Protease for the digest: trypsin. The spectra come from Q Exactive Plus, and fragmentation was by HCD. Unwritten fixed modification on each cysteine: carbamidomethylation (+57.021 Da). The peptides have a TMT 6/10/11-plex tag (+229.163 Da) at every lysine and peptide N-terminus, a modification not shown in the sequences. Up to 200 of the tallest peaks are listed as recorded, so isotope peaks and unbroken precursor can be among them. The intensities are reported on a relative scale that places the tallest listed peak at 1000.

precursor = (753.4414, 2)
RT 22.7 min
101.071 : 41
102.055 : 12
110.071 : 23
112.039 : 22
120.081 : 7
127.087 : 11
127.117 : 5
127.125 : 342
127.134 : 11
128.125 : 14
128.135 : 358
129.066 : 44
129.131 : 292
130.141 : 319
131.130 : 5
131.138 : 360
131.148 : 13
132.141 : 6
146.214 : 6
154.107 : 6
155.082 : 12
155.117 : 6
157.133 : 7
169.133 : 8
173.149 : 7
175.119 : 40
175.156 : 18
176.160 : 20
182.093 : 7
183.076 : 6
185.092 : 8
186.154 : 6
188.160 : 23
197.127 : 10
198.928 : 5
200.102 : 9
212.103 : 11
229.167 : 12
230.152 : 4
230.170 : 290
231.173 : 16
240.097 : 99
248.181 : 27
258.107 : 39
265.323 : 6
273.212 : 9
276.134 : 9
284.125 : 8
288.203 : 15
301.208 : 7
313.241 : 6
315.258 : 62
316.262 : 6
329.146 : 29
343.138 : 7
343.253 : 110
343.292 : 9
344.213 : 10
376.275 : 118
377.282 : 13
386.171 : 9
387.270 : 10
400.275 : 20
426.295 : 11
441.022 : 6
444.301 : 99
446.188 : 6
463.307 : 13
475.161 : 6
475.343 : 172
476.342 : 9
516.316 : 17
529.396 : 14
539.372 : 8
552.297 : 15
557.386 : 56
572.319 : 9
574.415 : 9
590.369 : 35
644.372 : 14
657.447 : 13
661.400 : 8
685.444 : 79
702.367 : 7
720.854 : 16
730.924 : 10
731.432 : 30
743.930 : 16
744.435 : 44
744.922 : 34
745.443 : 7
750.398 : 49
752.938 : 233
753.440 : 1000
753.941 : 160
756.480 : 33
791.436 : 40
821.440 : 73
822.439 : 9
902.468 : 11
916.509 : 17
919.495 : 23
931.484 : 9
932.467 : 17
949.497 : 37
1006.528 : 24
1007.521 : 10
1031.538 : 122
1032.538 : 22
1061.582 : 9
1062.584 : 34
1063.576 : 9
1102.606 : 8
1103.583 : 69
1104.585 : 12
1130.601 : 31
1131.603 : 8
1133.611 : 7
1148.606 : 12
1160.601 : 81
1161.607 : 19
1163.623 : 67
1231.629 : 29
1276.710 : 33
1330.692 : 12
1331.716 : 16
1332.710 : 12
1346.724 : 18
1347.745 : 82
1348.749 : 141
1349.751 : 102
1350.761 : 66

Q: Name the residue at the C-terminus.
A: It is lysine (K).

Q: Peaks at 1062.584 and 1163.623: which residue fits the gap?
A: They sit 101.039 apart, and that matches threonine (T) (residue mass 101.048).

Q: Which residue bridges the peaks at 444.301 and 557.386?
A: Delta = 113.085; match: leucine or isoleucine (L/I) (residue mass 113.084).

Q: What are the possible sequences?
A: LTLQACDVK, confident, 99%

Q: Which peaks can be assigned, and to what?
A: [(753.440, "precursor(2+)"), (131.138, "reporter"), (128.135, "reporter"), (127.125, "reporter"), (130.141, "reporter"), (129.131, "reporter"), (230.170, "cleaved tag"), (475.343, "y2"), (753.941, "precursor(2+) 13C"), (1031.538, "b7"), (376.275, "y1"), (343.253, "b1"), (444.301, "b2"), (685.444, "b4"), (821.440, "y5"), (1163.623, "y8"), (315.258, "a1"), (557.386, "b3"), (750.398, "y4"), (744.435, "precursor-H2O(2+)"), (101.071, "immonium Q"), (949.497, "y6"), (590.369, "y3"), (744.922, "precursor-NH3(2+)"), (1062.584, "y7"), (756.480, "b5"), (1130.601, "b8"), (1032.538, "b7 13C"), (932.467, "y6-NH3"), (916.509, "b6"), (231.173, "cleaved tag 13C"), (128.125, "reporter"), (529.396, "a3"), (377.282, "y1 13C"), (131.148, "reporter"), (657.447, "a4"), (127.134, "reporter"), (426.295, "b2-H2O"), (476.342, "y2 13C"), (822.439, "y5 13C"), (931.484, "y6-H2O"), (200.102, "QA internal"), (539.372, "b3-H2O"), (1102.606, "a8"), (1131.603, "b8 13C"), (475.161, "QACD internal"), (132.141, "reporter 13C"), (316.262, "a1 13C")]

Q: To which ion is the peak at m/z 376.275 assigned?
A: m/z 376.275 is labelled y1, which refers to the last residue (K), charge 1+.

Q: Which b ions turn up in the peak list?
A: b1, b2, b3, b4, b5, b6, b7 and b8.

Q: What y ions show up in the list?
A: y1, y2, y3, y4, y5, y6, y7 and y8.

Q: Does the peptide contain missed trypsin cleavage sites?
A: No missed sites.